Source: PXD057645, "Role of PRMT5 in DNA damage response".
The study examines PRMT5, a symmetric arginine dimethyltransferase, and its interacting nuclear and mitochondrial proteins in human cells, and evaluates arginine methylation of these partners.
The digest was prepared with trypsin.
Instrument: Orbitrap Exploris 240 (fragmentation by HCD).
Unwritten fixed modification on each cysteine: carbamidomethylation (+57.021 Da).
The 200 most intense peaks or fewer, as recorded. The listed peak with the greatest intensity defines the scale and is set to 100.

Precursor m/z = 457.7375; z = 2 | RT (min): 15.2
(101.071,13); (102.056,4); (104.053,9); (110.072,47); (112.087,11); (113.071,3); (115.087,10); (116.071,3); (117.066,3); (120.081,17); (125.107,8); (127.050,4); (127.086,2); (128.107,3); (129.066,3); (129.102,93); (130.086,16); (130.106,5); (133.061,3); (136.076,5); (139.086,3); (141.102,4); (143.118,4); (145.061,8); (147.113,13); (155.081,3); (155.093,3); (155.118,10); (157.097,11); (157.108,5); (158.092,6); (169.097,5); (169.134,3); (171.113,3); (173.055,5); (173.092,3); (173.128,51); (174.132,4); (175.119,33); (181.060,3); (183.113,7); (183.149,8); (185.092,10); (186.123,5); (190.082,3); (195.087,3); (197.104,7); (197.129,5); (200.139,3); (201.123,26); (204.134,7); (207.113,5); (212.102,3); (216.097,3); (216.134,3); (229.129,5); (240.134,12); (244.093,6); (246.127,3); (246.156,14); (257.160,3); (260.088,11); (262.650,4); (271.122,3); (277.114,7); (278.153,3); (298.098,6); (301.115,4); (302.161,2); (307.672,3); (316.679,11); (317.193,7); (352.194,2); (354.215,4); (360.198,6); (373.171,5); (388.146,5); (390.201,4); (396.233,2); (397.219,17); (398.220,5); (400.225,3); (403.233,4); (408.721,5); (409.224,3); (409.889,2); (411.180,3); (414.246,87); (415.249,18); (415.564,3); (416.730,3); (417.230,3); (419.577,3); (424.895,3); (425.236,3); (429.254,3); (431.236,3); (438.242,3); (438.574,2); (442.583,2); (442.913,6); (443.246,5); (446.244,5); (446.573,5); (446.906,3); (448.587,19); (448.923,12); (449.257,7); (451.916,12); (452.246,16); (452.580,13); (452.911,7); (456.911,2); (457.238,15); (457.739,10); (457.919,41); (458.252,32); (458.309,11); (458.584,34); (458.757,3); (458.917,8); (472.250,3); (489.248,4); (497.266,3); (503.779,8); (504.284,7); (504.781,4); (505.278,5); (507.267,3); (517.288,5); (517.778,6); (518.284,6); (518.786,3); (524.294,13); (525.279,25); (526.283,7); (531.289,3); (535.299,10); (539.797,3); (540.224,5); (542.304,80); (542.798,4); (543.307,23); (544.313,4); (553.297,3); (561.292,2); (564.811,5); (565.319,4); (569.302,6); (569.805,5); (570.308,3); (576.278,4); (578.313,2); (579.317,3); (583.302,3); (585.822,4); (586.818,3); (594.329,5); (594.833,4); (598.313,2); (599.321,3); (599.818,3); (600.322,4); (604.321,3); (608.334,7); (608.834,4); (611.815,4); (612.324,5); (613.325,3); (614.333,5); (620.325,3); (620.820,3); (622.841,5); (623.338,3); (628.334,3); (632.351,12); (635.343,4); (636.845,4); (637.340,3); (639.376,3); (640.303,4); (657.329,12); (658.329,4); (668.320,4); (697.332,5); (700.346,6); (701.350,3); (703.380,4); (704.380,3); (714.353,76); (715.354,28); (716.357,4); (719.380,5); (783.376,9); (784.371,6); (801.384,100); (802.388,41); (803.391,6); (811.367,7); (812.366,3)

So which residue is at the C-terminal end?
That is arginine (R).

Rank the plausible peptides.
LSGDQPAAR 99%

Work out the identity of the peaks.
175.119 → y1
246.156 → y2
317.193 → y3
414.246 → y4
542.304 → y5
657.329 → y6
714.353 → y7
801.384 → y8
201.123 → b2
373.171 → b4
157.108 → y1-H2O
158.092 → y1-NH3
229.129 → y2-NH3
396.233 → y4-H2O
397.219 → y4-NH3
525.279 → y5-NH3
640.303 → y6-NH3
697.332 → y7-NH3
783.376 → y8-H2O
183.113 → b2-H2O
240.134 → b3-H2O
173.128 → a2
457.739 → parent(2+)
117.066 → int(SG-CO)
127.050 → int(SG-H2O)
141.102 → int(PA-CO)
145.061 → int(SG)
169.097 → int(PA)
173.055 → int(GD)
216.097 → int(DQ-CO)
244.093 → int(DQ)
260.088 → int(SGD)
301.115 → int(GDQ)
388.146 → int(SGDQ)
101.071 → immonium Q
112.087 → immonium R-NH3
174.132 → a2+i
398.220 → y4-NH3+i
415.249 → y4+i
526.283 → y5-NH3+i
543.307 → y5+i
544.313 → y5+2i
658.329 → y6+i
715.354 → y7+i
716.357 → y7+2i
802.388 → y8+i
803.391 → y8+2i

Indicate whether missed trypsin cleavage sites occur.
No site was missed.